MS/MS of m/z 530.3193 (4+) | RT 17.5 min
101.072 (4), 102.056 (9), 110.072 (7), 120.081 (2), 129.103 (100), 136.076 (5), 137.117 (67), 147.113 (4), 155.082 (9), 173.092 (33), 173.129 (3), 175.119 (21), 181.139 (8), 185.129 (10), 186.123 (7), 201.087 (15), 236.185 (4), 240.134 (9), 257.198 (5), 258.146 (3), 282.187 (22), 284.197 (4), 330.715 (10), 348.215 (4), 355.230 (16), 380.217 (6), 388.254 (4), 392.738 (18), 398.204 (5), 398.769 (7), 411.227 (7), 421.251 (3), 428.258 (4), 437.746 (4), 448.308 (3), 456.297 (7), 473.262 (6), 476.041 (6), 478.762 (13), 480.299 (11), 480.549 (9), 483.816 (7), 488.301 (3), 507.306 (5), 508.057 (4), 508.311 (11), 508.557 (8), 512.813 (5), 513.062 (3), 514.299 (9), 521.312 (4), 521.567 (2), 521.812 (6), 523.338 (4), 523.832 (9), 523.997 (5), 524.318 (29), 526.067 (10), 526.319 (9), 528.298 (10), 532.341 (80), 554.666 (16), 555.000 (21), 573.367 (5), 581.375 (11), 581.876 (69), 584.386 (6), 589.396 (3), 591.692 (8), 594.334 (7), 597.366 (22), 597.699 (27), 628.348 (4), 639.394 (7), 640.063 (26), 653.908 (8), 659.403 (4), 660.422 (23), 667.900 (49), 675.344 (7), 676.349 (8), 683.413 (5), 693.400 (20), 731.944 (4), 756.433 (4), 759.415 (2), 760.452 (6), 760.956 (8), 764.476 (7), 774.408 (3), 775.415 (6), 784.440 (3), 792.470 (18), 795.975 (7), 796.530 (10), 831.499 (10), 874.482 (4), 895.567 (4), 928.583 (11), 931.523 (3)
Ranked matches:
* AEKKAAGKGDVPTKRPPVLR [0.99]
Modified residues: none; Calculated mass: 2117.2433 Da; Cleavages seen: 13 of 19; Neutral mass: 2117.248 Da; Order not shown by the fragments: A1-E2, T13-R15, P16-L19
Annotated peaks: imm E = 102.056, a2 = 173.092, y1 = 175.119, int GK = 186.123, b2 = 201.087, int EK-H2O = 240.134, int KK = 257.198, int EK = 258.146, y9+++ = 355.230, y10+++ = 388.254, b8++ = 392.738, b9++ = 421.251, b10++ = 478.762, y18++++ = 480.299, y18++++ isotope = 480.549, y8++ = 483.816, y13+++ = 488.301, y14+++ = 507.306, y9-H2O++ = 523.338, y9-NH3++ = 523.832, parent-NH3++++ = 526.067, parent-NH3++++ isotope = 526.319, b11++ = 528.298, y9++ = 532.341, y16+++ = 554.666, y16+++ isotope = 555.000, y10-NH3++ = 573.367, y5 = 581.375, y10++ = 581.876, y17+++ = 597.366, y17+++ isotope = 597.699, y11++ = 639.394, y18+++ = 640.063, y12++ = 667.900, y13++ = 731.944, y14++ = 760.452, y14++ isotope = 760.956, y15++ = 795.975, y16++ = 831.499

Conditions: Source organism: Homo sapiens. Experimental condition: material: cell lysate; method: SILAC, Q Exactive; silac pair: MCF-10A vs MCF-7. Digestion was done with trypsin. The spectra were recorded with HCD fragmentation.